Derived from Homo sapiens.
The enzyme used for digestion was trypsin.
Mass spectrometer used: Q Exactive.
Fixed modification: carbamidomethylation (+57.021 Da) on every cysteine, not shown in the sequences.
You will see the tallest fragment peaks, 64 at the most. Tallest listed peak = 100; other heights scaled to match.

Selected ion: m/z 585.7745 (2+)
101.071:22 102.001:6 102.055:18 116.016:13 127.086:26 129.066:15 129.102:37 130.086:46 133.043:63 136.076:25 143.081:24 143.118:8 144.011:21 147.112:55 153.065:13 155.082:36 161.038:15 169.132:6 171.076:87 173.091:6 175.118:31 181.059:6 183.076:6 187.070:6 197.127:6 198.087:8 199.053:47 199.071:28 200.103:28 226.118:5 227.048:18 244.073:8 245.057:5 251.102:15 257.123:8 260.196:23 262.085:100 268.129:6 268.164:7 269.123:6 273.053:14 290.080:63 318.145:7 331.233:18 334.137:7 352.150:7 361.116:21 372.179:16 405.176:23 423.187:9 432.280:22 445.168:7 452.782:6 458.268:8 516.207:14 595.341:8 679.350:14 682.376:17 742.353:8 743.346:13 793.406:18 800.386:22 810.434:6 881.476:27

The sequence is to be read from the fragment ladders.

Given a precursor m/z of 585.7745 and a charge of 2+, the neutral mass equals 1169.534 Da.

y series from the C-terminal end, starting value H2O + H+ (19.018):
y1 147.112: +128.094 = K
y2 260.196: +113.084 = L/I
y3 331.233: +71.037 = A
y4 432.280: +101.047 = T
y5 595.341: +163.061 = Y
y6 682.376: +87.035 = S
y7 810.434: +128.058 = Q
y8 881.476: +71.042 = A
MH+ - last y ion: 289.07 = a gap that may be C(+57.02) + E (this step gives no order)

The b-ion series, read from the N-terminus, with a start of 1.007 (one proton):
b2 290.080: +289.073 = a gap that may be C(+57.02) + E (this step gives no order)
b3 361.116: +71.036 = A

From these steps alone: (289.073 Da)AQSYTALK. L = Leu or Ile.

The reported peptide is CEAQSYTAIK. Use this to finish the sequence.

The gap of 289.073 is C[Carbamidomethyl]E, calculated 289.073.
Its calculated mass is 1169.539 Da, and the precursor gives 1169.534.

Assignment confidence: 99%
Interpreted peaks: 147.112 = y1 | 260.196 = y2 | 331.233 = y3 | 432.280 = y4 | 595.341 = y5 | 682.376 = y6 | 810.434 = y7 | 881.476 = y8 | 290.080 = b2 | 361.116 = b3 | 129.102 = y1-H2O | 130.086 = y1-NH3 | 793.406 = y7-NH3 | 133.043 = a1 | 262.085 = a2 | 334.137 = int(SYT-H2O) | 352.150 = int(SYT) | 423.187 = int(SYTA) | 101.071 = imm(Q) | 102.055 = imm(E) | 136.076 = imm(Y)